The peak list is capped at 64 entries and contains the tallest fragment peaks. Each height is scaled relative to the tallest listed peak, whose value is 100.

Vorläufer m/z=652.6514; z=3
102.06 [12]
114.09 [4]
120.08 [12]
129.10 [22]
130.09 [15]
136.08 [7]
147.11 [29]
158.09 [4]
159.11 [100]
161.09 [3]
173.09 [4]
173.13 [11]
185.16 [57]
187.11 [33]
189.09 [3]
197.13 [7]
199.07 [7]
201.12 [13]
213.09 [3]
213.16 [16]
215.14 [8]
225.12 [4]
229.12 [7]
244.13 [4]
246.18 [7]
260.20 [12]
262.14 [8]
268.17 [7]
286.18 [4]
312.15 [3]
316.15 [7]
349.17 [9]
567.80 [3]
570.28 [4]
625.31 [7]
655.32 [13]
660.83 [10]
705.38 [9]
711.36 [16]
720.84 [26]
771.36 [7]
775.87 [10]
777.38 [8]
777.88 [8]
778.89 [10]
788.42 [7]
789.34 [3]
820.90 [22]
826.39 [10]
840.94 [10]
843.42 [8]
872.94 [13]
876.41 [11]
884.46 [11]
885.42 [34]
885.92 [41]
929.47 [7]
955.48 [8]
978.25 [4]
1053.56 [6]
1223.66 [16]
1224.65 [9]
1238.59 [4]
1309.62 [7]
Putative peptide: SVESIMATEDRQLFSDK (firm, 99%)
PTMs: none
Molecular formula: C82H134N22O31S
Monoisotopic mass: 1954.9306 Da
Precursor error: +0.9 ppm
Share of listed intensity explained: 57%
Cleavages seen: 9 of 16
Peak annotations:
102.06,imm. E
120.08,imm. F
129.10,y1-H2O+
130.09,y1-NH3+
147.11,y1+
159.11,a2+
173.09,int AT
173.13,int SI-CO
187.11,b2+
201.12,int SI
229.12,int VE
244.13,y2-H2O+
262.14,y2+
316.15,b3+
349.17,y3+
655.32,y11++
720.84,y12++
777.38,y13++
777.88,y13++ M+1
820.90,y14++
876.41,y15-H2O++
885.42,y15++
885.92,y15++ M+1
1238.59,y10+
1309.62,y11+

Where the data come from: The sample originates from Homo sapiens. The sample: method: Q Exactive, LC-MS/MS. Peptides were fragmented with HCD.